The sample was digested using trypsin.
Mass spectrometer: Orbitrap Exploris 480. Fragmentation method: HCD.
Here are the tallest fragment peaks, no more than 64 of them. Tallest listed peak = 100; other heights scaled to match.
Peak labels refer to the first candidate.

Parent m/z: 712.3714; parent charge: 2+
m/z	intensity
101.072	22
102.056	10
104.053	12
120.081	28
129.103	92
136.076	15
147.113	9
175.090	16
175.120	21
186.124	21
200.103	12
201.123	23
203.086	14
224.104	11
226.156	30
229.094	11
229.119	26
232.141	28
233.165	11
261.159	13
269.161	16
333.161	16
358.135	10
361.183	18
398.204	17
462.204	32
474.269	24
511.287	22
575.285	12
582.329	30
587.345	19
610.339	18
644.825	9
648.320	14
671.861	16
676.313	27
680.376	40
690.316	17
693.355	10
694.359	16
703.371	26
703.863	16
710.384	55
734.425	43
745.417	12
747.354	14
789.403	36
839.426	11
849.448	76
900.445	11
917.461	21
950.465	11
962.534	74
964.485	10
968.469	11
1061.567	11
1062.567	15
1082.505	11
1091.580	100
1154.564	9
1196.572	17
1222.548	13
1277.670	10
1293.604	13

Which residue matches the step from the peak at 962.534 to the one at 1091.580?
Spacing 129.046 -> glutamate (E), residue mass 129.043.

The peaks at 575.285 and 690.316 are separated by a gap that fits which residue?
Taking the difference yields 115.031, in agreement with aspartate (D), residue mass 115.027.

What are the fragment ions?
imm(E): 102.056
imm(M): 104.053
imm(F): 120.081
y1: 175.120
int. GK: 186.124
int. ID-CO: 201.123
int. ID: 229.119
y2: 232.141
int. FI-CO: 233.165
int. FI: 261.159
b3-CH4SO: 269.161
b3: 333.161
y3: 361.183
b4-CH4SO: 398.204
b4: 462.204
y4: 474.269
b5-CH4SO: 511.287
b5: 575.285
y5: 587.345
y10²⁺: 610.339
b6: 690.316
parent-H2O²⁺: 703.371
parent-NH3²⁺: 703.863
y6: 734.425
y7: 849.448
b8: 950.465
y8: 962.534
y9: 1091.580

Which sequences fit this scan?
M[+15.9949]GKEIDFIIEGR
Match confidence: confident, 99%

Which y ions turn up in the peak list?
y1, y2, y3, y4, y5, y6, y7, y8, y9 and y10.